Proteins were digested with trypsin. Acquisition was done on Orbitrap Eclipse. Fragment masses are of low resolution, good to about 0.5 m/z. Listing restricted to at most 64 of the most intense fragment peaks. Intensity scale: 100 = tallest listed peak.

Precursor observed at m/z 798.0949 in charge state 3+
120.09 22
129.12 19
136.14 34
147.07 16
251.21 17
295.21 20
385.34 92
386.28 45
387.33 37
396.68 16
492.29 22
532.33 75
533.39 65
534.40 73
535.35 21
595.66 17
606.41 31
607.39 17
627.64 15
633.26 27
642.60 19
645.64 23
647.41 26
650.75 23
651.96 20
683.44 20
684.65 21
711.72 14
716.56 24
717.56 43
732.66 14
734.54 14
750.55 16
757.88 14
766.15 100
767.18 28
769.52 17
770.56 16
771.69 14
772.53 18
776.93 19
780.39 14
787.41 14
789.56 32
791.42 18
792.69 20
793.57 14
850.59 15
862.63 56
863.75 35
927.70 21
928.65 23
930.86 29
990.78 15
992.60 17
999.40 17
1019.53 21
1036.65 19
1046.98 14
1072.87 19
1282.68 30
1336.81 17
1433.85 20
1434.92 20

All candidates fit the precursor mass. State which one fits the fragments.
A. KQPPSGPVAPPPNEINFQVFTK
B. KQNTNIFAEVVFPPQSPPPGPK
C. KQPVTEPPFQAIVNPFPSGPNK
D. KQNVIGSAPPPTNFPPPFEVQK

Choice A (KQPPSGPVAPPPNEINFQVFTK). Looking at matched b and y ions, we get 16 for A, 4 for B, 7 for C and 6 for D.

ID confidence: 0.99
Ion assignments: y1 at 147.07, y6 at 769.52, y6^2+ at 385.34, y11 at 1336.81, y12 at 1433.85, y12^2+ at 717.56, y13^2+ at 766.15, b8 at 791.42, b9 at 862.63, b19^2+ at 999.40, b20^2+ at 1072.87, y1-H2O or b2^2+ at 129.12, imm(F) at 120.09, b9 M+1 at 863.75, y12 M+1 at 1434.92